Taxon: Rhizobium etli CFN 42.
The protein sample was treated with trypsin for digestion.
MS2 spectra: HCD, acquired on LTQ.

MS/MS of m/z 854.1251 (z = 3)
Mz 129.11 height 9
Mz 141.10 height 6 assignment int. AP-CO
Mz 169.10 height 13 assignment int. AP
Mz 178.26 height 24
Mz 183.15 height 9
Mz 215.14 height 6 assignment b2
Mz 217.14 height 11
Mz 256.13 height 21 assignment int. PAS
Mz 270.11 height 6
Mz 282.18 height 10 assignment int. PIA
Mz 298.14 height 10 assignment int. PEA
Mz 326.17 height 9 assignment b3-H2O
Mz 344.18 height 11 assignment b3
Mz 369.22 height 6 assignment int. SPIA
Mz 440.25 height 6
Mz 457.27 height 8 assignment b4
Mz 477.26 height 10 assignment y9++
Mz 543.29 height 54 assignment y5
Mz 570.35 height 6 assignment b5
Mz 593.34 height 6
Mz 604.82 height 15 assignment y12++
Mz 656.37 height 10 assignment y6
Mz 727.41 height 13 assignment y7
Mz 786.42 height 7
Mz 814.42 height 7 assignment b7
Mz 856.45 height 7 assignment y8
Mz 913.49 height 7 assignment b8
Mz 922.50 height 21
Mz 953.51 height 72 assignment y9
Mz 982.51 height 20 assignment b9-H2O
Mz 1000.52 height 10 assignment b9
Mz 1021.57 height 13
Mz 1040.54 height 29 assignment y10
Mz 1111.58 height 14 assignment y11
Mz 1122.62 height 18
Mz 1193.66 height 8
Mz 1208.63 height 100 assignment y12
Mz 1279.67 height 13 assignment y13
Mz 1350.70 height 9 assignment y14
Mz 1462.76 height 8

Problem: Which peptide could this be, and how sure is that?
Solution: LTELLDEVSPIAAPASPEALPSPSR
Chance of being right: 99%
Competing matches: n/a
Another precursor seems to contribute: MIGPDATVTLDFALSR/2 at m/z 853.94, with 593.34 y5, 922.50 y8, 1021.57 y9, 1122.62 y10, 1193.66 y11, 1462.76 y14